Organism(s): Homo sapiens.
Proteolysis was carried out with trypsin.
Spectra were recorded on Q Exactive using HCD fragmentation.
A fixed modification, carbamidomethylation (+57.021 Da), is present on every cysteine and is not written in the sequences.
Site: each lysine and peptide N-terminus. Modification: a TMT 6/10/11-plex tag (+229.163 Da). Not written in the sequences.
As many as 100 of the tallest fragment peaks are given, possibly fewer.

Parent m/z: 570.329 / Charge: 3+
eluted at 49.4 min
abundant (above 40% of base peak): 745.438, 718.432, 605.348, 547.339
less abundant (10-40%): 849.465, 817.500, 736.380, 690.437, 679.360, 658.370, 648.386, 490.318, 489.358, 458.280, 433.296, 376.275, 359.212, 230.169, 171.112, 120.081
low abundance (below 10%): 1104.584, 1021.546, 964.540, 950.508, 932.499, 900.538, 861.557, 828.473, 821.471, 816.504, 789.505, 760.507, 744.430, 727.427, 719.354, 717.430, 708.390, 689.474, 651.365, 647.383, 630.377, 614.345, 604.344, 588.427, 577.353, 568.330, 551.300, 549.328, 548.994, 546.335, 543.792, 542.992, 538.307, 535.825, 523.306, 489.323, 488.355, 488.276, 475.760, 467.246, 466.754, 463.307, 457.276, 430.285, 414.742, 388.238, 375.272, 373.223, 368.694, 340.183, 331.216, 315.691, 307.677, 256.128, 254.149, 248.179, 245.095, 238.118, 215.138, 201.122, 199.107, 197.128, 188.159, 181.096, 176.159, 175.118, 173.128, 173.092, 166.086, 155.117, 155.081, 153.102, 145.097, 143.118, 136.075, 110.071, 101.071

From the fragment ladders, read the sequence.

Given a precursor m/z of 570.329 and a charge of 3+, the neutral mass equals 1707.965 Da.

Start at 19.018 (water plus a proton) and follow the y series from the C-terminus:
y1 376.275: +357.257 = K(+229.16)
y2 433.296: +57.021 = G
y3 490.318: +57.022 = G
y4 547.339: +57.021 = G
y5 648.386: +101.047 = T
y6 745.438: +97.052 = P
Remainder from the last y ion to MH+: 963.53 = unidentified residues

b series, read from the N-terminus, starting from a proton (1.007):
b1 359.212: +358.205 = E with the terminal +229.16
b2 458.280: +99.068 = V
b3 605.348: +147.068 = F
b4 718.432: +113.084 = L/I
b5 817.500: +99.068 = V
b6 964.540: +147.040 = M(+15.99)

Matched peptide: EVFLVM(ox)PTGGGK. Calculated mass: 1707.964 Da. These steps cannot tell L from I.

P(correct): 99%
Explained peaks:
b4 718.43
b3 605.35
y4 547.34
y6 745.44
b5 817.50
tag ion 230.17
y1 376.28
b2 458.28
y5 648.39
y3 490.32
internal PT-CO 171.11
b1 359.21
imm F 120.08
a4 690.44
y2 433.30
internal PT-H2O 181.10
a3 577.35
internal PT 199.11
y6-H2O 727.43
y5-H2O 630.38
a2 430.29
internal PTG 256.13
a5 789.51
p-CH4SO³⁺ iso1 549.33
y6²⁺ 373.22
b6-CH4SO 900.54
p-CH4SO³⁺ 548.99
internal M(ox)P 245.10
a1 331.22
b6 964.54
internal PTG-H2O 238.12
y7-CH4SO 828.47
y5-H2O²⁺ 315.69
Probable co-eluting peptide: GTYQGLTATVLK (3+, m/z 570.68): b2 388.24, y2 489.36, b3 551.30, y3 588.43, b4 679.36, y4 689.47, b5 736.38, y5 760.51, b6 849.47, y6 861.56, b7 950.51, b8 1021.55